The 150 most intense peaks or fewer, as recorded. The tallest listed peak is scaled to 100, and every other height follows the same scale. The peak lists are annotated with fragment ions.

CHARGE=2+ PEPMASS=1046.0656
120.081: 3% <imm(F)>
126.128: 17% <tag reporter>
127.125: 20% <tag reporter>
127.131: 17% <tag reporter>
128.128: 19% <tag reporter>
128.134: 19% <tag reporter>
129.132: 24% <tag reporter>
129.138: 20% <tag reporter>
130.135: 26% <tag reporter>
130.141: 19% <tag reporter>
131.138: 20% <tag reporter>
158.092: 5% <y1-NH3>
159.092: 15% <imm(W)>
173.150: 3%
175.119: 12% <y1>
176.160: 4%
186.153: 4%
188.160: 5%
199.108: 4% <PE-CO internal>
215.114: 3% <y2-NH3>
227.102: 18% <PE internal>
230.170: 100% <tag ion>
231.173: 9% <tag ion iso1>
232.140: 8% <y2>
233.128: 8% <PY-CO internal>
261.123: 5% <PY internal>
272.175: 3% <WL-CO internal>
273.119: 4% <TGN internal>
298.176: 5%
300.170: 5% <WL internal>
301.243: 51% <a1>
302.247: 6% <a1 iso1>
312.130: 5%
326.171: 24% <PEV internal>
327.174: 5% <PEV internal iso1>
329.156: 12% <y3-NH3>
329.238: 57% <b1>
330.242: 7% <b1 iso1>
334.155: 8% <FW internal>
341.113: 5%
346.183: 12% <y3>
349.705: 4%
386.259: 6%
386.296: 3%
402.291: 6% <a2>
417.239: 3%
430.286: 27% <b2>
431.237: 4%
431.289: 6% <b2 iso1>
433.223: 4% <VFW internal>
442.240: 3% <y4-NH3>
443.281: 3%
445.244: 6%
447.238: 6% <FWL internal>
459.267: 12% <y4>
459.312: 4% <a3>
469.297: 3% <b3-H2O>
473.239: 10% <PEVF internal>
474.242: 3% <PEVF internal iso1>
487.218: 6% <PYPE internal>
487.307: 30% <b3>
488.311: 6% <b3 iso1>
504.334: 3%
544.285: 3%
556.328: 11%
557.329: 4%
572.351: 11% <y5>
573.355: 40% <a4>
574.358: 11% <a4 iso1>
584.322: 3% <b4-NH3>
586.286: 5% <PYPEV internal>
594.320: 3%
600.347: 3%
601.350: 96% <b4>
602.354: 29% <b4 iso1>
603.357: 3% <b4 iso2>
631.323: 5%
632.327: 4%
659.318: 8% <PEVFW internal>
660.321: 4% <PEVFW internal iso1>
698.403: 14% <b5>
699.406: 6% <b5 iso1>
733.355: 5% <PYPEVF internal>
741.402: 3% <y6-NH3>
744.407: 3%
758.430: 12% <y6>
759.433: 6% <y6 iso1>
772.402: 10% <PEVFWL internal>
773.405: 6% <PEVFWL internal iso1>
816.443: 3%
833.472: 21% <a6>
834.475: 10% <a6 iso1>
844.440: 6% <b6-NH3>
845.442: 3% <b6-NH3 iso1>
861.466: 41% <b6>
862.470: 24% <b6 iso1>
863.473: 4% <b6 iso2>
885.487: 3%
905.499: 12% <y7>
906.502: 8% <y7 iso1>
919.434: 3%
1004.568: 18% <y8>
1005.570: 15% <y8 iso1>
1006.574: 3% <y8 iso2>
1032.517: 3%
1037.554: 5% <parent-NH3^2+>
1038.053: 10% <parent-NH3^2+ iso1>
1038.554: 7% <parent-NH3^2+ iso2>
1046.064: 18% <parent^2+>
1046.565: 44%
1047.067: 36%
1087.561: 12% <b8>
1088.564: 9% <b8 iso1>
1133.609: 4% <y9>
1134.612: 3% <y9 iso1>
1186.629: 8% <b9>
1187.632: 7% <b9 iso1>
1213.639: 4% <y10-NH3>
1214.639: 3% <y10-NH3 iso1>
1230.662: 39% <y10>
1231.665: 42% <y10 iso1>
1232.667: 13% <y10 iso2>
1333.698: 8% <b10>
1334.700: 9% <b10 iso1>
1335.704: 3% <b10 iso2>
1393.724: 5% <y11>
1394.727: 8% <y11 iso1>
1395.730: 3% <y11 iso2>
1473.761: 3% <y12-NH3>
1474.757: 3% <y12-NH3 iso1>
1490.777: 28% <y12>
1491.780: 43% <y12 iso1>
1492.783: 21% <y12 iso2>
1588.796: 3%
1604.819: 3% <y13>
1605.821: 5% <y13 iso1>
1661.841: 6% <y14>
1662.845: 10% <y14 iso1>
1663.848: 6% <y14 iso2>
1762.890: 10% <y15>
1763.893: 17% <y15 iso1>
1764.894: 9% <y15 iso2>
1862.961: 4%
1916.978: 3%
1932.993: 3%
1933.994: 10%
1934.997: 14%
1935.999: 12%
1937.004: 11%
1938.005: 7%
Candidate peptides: {"(+229.16)-VTGNPYPEVFWLINGR": "high"}
Mods: a TMT 6/10/11-plex tag on the N-terminus
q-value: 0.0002
Organism: Drosophila melanogaster
Stretches of unproven order: none

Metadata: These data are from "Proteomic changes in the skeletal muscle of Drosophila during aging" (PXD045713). Biological source: Drosophila melanogaster. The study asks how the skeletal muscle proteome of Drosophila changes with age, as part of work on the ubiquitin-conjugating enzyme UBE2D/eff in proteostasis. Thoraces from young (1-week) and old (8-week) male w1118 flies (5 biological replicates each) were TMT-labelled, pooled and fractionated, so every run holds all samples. The sample: run type: fraction series; strain: w1118; material: thorax (skeletal muscle), male; mixed conditions: age 1 week and 8 weeks; fraction: 9. Cleavage enzyme: trypsin. MS/MS on Orbitrap Fusion, fragmentation by HCD.